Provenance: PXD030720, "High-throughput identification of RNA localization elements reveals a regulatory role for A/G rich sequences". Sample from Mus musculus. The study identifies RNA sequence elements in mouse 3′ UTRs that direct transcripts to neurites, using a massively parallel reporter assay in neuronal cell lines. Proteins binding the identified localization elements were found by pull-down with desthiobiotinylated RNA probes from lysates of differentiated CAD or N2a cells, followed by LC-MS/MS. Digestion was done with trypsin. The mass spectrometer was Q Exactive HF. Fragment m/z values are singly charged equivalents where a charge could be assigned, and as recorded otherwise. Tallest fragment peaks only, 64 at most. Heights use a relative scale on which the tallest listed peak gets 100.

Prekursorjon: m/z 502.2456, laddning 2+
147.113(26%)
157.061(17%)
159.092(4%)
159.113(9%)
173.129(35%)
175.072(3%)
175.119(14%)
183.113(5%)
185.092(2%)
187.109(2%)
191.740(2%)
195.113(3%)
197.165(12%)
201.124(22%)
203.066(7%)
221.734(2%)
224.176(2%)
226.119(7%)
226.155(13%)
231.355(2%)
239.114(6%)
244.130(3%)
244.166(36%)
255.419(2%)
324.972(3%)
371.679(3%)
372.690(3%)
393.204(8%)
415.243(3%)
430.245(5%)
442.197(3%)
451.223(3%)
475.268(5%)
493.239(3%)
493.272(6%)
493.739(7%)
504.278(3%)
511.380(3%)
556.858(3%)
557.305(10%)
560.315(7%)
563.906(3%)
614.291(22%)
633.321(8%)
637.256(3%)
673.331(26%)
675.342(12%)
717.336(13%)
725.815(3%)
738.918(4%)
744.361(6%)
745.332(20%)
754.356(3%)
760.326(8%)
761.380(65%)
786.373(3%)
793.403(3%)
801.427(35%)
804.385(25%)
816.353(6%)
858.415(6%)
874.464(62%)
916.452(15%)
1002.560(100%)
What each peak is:
- y(1), 147.113
- y(2), 244.166
- y(3), 430.245
- y(5), 673.331
- y(6), 801.427
- y(7), 916.452
- b(2), 203.066
- b(6), 760.326
- y(2)-H2O, 226.155
- b(4)-H2O, 442.197
- a(2), 175.072
- precursor-H2O(2+), 493.239
- imm(W), 159.092
Assignment: SDKENWPK - 99%
Mods: none; Chemical formula: C44H66N12O15; Mass error: -0.4 ppm; Explained intensity: 24%; Species: Mus musculus; Measured neutral mass: 1002.477 Da; Order taken from the database: E4-N5